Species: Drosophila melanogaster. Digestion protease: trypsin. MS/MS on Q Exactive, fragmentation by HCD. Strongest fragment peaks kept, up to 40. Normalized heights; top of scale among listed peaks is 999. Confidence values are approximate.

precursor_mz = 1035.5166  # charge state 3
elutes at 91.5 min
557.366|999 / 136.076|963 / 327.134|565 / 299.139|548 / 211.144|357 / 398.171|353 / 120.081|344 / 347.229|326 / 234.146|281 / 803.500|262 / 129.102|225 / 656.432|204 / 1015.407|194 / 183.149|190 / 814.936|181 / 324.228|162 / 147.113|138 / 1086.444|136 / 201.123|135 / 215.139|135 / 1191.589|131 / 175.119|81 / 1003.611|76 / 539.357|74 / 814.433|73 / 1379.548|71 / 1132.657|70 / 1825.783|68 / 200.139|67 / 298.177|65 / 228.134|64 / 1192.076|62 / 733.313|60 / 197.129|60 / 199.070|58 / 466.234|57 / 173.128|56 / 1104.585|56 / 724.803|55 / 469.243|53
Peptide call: YYAVNIPLRDGMDDDAYESIFVPIISK (highly likely, 90%)
Mods: none | Chemical formula: C142H214N32O44S | Calculated mass: 3103.5212 Da | Mass error: +2.2 ppm | Intensity explained: 81% | Bond coverage: 10 of 26 | Measured neutral mass: 3103.528 Da
Annotated peaks:
* 120.081 = F immonium
* 129.102 = y1-18
* 136.076 = Y immonium
* 147.113 = y1
* 173.128 = int SI-28
* 183.149 = int IP-28
* 197.129 = int VP
* 200.139 = int NI-28
* 201.123 = int SI
* 211.144 = int IP
* 228.134 = int NI
* 234.146 = y2
* 299.139 = a2
* 324.228 = int IPL
* 327.134 = b2
* 347.229 = y3
* 398.171 = b3
* 539.357 = y5-18
* 557.366 = y5
* 656.432 = y6
* 803.500 = y7
* 1003.611 = y9
* 1132.657 = y10